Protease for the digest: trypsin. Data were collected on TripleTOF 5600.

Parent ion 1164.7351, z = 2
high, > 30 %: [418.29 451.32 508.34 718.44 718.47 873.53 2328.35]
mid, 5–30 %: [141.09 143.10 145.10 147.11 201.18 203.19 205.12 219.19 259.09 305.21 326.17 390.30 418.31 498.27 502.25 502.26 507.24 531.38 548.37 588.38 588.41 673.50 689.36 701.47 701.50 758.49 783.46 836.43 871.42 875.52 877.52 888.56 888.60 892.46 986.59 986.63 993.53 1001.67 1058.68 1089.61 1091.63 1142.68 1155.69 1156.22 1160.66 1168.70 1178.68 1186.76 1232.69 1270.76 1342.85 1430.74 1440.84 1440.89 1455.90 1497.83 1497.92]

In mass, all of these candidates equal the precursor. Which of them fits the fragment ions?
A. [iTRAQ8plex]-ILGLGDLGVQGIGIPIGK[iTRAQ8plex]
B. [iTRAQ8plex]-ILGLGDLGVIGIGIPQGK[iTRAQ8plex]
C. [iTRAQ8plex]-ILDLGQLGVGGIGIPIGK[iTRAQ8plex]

Select A ([iTRAQ8plex]-ILGLGDLGVQGIGIPIGK[iTRAQ8plex]).

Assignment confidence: firm
Peak assignments: 718.47: y4, 418.29: b1, 508.34: y2, 451.32: y1, 873.53: b6, 531.38: b2, 888.60: y6, 1270.76: b10, 305.21: intact tag, 1058.68: y8, 1342.85: y11, 588.41: b3, 701.50: b4, 986.63: b7, 1440.89: b12, 1186.76: y9, 1156.22: parent-NH3^2, 1001.67: y7, 1455.90: y12, 1497.92: b13, 390.30: a1